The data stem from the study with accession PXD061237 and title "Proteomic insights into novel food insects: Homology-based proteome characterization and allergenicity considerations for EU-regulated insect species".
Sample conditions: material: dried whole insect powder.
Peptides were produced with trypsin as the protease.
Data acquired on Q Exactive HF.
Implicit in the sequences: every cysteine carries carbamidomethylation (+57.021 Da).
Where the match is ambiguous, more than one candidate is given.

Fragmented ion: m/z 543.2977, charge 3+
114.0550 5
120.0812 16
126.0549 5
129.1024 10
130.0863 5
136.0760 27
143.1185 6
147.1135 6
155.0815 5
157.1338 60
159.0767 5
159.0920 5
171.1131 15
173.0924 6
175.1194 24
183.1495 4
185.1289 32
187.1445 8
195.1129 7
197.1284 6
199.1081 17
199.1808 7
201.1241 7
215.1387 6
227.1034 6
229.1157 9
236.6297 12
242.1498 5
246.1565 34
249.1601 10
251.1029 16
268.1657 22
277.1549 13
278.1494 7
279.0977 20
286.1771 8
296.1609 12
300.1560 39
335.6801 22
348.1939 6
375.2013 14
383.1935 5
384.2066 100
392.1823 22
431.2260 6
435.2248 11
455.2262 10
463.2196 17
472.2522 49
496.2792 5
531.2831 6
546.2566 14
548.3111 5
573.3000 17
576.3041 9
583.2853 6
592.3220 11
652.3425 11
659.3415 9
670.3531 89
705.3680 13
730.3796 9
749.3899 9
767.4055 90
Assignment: ALDYLATLPPTPEAR [very strong, 99%]
Monoisotopic mass: 1626.8617 Da | Precursor error: +5.9 ppm | Bonds covered: 11 of 14 | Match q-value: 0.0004 | Measured neutral mass: 1626.871 Da
Interpreted peaks:
Imm-Y 136.0760
int AT-H2O 155.0815
a2 157.1338
int PT-CO 171.1131
int AT 173.0924
y1 175.1194
b2 185.1289
int TL-CO 187.1445
int PP 195.1129
int TL-H2O 197.1284
int PT 199.1081
int TL 215.1387
int PE 227.1034
y4++ 236.6297
y2 246.1565
int YL-CO 249.1601
int DY-CO 251.1029
int LAT-H2O 268.1657
int YL 277.1549
y5-H2O++ 278.1494
int DY 279.0977
int LAT 286.1771
int PPT 296.1609
b3 300.1560
y6++ 335.6801
int YLA 348.1939
y3 375.2013
y7++ 384.2066
int LDY 392.1823
a4 435.2248
y4-NH3 455.2262
b4 463.2196
y4 472.2522
a5 548.3111
y5 573.3000
b5 576.3041
y6-H2O 652.3425
y6 670.3531
b7-H2O 730.3796
y7-H2O 749.3899
y7 767.4055